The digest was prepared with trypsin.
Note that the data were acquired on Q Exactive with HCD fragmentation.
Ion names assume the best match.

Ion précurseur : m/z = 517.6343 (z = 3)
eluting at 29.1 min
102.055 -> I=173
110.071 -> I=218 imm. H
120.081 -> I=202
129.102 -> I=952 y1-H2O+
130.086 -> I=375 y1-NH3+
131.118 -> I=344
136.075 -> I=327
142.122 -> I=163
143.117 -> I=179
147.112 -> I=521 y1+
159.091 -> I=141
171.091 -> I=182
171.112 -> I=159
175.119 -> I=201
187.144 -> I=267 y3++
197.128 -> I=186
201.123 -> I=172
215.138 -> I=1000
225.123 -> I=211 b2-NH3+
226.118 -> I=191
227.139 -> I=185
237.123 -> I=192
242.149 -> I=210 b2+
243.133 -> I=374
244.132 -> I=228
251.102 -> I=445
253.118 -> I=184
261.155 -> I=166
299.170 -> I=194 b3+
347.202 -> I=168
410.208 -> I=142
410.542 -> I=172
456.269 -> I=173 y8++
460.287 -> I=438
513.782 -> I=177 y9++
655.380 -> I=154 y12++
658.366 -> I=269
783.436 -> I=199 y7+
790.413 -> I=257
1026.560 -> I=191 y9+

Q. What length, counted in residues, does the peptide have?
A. A total of 14 residues.

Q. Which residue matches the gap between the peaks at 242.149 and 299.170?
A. gap=57.021; residue=glycine (G); residue mass=57.021

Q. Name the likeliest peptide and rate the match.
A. IQGLLDKADHSLLK
Chance of being right: 99%

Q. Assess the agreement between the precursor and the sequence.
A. Theoretical m/z = 517.6349, thus error = -1.1 ppm.